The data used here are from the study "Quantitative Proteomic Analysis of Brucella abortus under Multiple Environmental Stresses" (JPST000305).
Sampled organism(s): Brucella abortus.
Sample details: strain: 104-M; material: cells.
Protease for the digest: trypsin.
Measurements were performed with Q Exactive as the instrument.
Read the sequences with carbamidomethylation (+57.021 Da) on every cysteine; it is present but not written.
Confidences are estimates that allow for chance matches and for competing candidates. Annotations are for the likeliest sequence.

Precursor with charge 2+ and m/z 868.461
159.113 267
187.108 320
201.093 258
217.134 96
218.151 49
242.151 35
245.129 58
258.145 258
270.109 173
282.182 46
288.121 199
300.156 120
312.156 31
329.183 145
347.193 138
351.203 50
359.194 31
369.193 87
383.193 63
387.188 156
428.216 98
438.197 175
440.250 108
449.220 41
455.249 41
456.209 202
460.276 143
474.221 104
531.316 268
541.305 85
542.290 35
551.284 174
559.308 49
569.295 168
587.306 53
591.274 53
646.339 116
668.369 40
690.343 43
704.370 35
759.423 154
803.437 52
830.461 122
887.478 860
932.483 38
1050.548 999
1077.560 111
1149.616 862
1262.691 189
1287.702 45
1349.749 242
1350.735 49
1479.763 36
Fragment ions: 159.113 [a2]; 187.108 [b2]; 218.151 [y2]; 242.151 [internal-GAL]; 258.145 [b3]; 270.109 [internal-AES-H2O]; 288.121 [internal-AES]; 300.156 [internal-VAE]; 329.183 [y3-H2O]; 347.193 [y3]; 359.194 [a4]; 387.188 [b4]; 456.209 [b5-H2O]; 460.276 [y4]; 474.221 [b5]; 531.316 [y5]; 559.308 [a6]; 569.295 [b6-H2O]; 587.306 [b6]; 646.339 [y6]; 668.369 [b7-H2O]; 759.423 [y7]; 830.461 [y8]; 887.478 [y9]; 1050.548 [y10]; 1149.616 [y11]; 1262.691 [y12]; 1349.749 [y13]
Ranked matches:
  SVAESIVYGALDAIEAK (99%)
Mods: none; Molecular formula: C77H126N18O27; Monoisotopic mass: 1734.9040 Da; Cleavages seen: 14 of 16; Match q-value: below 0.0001; Source protein: Small ribosomal subunit protein uS7 (rpsG, Q57CQ4); Position in protein: 37-53; Observed mass: 1734.907 Da; Order not fixed by the main ion series: S1-V2, A16-K17